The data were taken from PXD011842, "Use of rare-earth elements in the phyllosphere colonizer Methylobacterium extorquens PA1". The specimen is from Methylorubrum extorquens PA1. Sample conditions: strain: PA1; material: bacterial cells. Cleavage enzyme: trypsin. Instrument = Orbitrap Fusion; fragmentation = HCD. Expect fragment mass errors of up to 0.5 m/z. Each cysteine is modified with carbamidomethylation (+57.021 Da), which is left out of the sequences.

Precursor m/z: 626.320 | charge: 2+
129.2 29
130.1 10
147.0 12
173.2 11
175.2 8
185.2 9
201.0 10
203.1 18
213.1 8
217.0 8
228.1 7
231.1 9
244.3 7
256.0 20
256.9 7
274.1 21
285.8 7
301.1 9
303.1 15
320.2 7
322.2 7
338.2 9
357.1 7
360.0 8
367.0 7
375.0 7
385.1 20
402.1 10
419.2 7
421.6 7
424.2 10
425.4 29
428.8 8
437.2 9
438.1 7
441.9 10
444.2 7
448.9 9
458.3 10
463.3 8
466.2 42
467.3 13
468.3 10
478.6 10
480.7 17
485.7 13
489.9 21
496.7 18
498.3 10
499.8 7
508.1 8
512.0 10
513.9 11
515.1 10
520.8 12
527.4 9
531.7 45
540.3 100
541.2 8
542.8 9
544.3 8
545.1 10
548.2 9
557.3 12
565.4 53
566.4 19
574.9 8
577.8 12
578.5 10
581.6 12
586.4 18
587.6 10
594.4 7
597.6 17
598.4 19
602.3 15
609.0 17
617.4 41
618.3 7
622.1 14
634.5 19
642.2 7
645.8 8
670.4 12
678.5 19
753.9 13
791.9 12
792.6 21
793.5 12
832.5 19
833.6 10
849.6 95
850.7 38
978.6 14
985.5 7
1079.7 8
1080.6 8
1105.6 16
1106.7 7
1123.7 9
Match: GDTEGNLVYRK (0.99)
Modified residues: none
Molecular formula: C53H86N16O19
Matched intensity: 49%
Cleavages seen: 9 of 10
Precursor neutral mass: 1250.625 Da
Order not fixed by the main ion series: G1-D2
Ions assigned:
- y9 2+, 540.3
- y7, 849.6
- y4, 565.4
- y3, 466.2
- precursor-H2O 2+, 617.4
- y7 13C, 850.7
- y7 2+, 425.4
- y1-H2O, 129.2
- y8 2+, 489.9
- b3, 274.1
- y6, 792.6
- b4-H2O, 385.1
- b3-H2O, 256.0
- y7-NH3, 832.5
- y4 13C, 566.4
- y5, 678.5
- b10, 1105.6
- y2, 303.1
- y8, 978.6
- y3 13C, 467.3
- b7-NH3, 670.4
- y1, 147.0
- b6-NH3, 557.3
- y6 13C, 793.5
- b2, 173.2
- y7-NH3 13C, 833.6
- y9, 1079.7
- b10 13C, 1106.7